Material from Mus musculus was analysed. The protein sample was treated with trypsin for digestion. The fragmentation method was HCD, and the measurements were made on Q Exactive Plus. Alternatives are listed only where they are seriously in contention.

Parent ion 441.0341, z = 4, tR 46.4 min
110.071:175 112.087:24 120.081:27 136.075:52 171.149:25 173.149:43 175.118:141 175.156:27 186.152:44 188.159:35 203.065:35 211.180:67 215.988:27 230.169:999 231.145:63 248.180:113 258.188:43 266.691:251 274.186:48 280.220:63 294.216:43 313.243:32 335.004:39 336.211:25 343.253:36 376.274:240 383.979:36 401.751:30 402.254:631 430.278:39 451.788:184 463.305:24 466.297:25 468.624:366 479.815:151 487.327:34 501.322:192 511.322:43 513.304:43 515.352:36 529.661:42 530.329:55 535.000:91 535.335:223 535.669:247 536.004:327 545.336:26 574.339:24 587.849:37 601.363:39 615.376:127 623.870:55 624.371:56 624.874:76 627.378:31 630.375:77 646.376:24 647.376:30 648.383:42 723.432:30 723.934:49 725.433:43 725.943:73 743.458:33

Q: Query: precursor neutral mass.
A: (m/z − 1.00728) × 4 = 1760.107 Da.

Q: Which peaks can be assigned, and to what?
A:
ion	m/z
y1 +K[TMT6plex]	376.274
y2^2 +R	266.691
y5^2 +VID	430.278
y6^2 +V	479.815
y8^2 +TD	587.849
b1^2 +[TMT6plex]-K[TMT6plex]	294.216
b3^2 +TD	402.254
b4^2 +V	451.788
b5^2 +V	501.322
b7^2 +ID	615.376
y2-NH3	515.352
y3-NH3	630.375
y4-NH3	743.458
imm(R-NH3)	112.087
cleaved tag	230.169

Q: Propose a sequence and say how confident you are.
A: [TMT6plex]-K[TMT6plex]TDVVIDRK[TMT6plex], 0.99

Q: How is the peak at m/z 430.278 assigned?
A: Ion: y5^2. m/z: 430.278. Corresponds to the last 5 residues (VIDRK), charge 2+.

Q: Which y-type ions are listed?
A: y1, y2, y5, y6 and y8.